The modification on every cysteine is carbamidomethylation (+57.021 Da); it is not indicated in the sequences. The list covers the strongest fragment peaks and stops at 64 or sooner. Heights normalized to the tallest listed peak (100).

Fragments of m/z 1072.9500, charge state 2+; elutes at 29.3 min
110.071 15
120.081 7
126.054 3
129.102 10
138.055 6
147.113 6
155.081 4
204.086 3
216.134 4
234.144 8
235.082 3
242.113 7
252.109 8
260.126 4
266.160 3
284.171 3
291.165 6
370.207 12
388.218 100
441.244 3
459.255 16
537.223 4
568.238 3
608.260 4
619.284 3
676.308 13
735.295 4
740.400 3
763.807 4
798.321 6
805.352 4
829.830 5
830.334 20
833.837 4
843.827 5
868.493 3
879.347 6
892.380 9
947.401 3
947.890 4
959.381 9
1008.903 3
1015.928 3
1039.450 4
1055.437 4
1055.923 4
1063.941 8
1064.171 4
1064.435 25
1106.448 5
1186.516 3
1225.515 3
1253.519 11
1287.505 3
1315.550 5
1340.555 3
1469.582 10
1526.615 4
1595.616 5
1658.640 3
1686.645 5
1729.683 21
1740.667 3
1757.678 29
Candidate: NHCRFDEFFSEGCAPGSK (confidence 0.99)
Chemical formula: C91H129N27O30S2 | Precursor mass error: +0.7 ppm | Bond coverage: 15 of 17 | Protein: Serotransferrin (TF, P02787) | Organism: Homo sapiens | Measured neutral mass: 2143.885 Da | Residues the ladder does not order: C3-R4, F5-D6
Interpreted peaks:
mz,ion
147.11,y1
234.14,y2
291.17,y3
388.22,y4
459.26,y5
619.28,y6
676.31,y7
805.35,y8
892.38,y9
1039.45,y10
1186.52,y11
1315.55,y12
947.40,y16++
1015.93,y17++
252.11,b2
568.24,b4
830.33,b6
959.38,b7
1106.45,b8
1253.52,b9
1340.56,b10
1469.58,b11
735.30,b11++
1526.62,b12
763.81,b12++
1686.65,b13
843.83,b13++
1757.68,b14
879.35,b14++
129.10,y1-H2O
216.13,y2-H2O
370.21,y4-H2O
441.24,y5-H2O
235.08,b2-NH3
1740.67,b14-NH3
1225.52,a9
1658.64,a13
1729.68,a14
1063.94,precursor-H2O++
1064.44,precursor-NH3++
155.08,internal PG
242.11,internal PGS
110.07,H immonium
120.08,F immonium

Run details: The specimen is from Homo sapiens. Experimental condition: material: urine; clinical group: healthy; extract: protein fraction (ultrafiltration retentate, digested); fraction: fraction 7-9; method: LC-MS/MS, Q Exactive. The technique used to fragment the peptides was HCD.